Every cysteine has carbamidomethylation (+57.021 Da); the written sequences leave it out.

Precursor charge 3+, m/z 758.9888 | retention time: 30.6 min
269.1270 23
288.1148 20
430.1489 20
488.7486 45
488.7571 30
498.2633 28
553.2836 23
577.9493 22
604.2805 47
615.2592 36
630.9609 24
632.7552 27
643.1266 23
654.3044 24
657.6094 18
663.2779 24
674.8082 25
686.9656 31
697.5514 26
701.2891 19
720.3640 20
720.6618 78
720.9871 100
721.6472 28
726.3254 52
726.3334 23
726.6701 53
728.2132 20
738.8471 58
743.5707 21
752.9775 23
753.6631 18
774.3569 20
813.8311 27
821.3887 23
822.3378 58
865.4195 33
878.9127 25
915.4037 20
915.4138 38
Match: ESACALS(ph)GADEQPPFHPEPR
Assignment confidence: 90%
Chemical formula: C93H140N27O36PS; Theoretical neutral mass: 2273.9413 Da; Precursor error: +1.5 ppm; Explained intensity: 31%; Cleavages seen: 6 of 19; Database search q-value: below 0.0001; Protein match: Homeobox protein Hox-B6 (HOXB6, P17509); Protein positions: 85-104; Species: Homo sapiens; Precursor neutral mass: 2273.945 Da; Order not fixed by the main ion series: E1-A3, C4-L6, G8-A9, D10-Q12, P13-H16, P17-R20
Explained peaks:
m/z 498.2633: y4
m/z 488.7571: y8^2+
m/z 674.8082: y11^2+
m/z 738.8471: y13^2+
m/z 822.3378: y14^2+
m/z 663.2779: y17^3+
m/z 288.1148: b3
m/z 813.8311: y14-17^2+
m/z 865.4195: y16-98^2+
m/z 701.2891: b7-98
m/z 726.3254: prec-98^3+
m/z 752.9775: prec-18^3+

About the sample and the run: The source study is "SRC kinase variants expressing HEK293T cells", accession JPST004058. Organism: Homo sapiens. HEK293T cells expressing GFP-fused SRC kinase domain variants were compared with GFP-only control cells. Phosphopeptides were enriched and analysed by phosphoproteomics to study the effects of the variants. Conditions of this sample: strain: HEK293T; material: cell lysate; extract: TiO2 phosphopeptide enrichment. enzyme=trypsin.